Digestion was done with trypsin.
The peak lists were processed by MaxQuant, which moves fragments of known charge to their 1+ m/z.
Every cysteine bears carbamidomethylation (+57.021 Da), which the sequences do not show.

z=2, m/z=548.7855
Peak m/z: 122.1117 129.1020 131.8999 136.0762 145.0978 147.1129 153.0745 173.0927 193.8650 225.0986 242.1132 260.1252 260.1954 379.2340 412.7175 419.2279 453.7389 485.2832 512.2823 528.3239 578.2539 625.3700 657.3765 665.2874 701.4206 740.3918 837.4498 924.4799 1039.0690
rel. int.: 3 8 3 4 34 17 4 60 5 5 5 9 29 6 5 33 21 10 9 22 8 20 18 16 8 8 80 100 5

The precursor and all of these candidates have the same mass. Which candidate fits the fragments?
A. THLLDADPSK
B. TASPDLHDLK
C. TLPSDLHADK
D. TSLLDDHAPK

Answer: B

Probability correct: 99%
Matched peaks: 924.48 [y8], 837.45 [y7], 173.09 [b2], 145.10 [a2], 419.23 [y7^2], 260.20 [y2], 453.74 [y8-18^2], 625.37 [y5], 147.11 [y1], 260.13 [b3], 512.28 [y4], 578.25 [int(PDLHD)], 129.10 [y1-18], 740.39 [y6], 242.11 [b3-18]